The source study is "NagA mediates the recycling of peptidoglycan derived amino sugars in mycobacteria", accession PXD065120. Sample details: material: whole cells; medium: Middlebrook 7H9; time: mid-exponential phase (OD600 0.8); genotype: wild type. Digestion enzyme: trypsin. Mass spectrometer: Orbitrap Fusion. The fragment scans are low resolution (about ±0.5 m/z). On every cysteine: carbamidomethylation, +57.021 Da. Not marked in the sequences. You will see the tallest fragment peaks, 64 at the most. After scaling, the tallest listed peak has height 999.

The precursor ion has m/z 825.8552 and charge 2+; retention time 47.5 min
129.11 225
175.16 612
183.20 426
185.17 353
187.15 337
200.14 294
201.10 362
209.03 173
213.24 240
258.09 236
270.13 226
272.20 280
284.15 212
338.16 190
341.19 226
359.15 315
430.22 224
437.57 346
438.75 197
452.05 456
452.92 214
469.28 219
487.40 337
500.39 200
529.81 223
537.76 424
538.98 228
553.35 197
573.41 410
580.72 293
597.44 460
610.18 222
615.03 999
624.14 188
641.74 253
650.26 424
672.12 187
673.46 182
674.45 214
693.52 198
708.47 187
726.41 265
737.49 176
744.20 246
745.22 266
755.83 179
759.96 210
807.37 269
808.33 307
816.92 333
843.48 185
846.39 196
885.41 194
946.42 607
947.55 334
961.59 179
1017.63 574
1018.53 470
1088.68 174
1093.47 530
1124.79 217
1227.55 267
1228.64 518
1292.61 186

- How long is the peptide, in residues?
  The peptide has 15 residues.

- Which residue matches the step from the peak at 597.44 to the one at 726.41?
  A gap of 128.97 fits glutamate (E), residue mass 129.04.

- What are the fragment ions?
  175.16 = y1 +R, 597.44 = y5, 726.41 = y6 +E, 946.42 = y8 +GY, 1093.47 = y9 +F, 1292.61 = y11 +AQ, 187.15 = b2 +AD, 258.09 = b3 +A, 359.15 = b4 +T, 430.22 = b5 +A, 272.20 = y2-H2O, 341.19 = b4-H2O, 816.92 = p-H2O++, 947.55 = y8 isotope

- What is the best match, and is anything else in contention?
  ADATAQFGYESGYDR (99%)

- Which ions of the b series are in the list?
  b2, b3, b4 and b5.

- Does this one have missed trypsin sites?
  The peptide contains none.

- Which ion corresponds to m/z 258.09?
  The peak at m/z 258.09 is assigned to b3, which represents the first 3 residues (ADA), charge 1+.

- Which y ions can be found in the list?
  y1, y5, y6, y8, y9 and y11.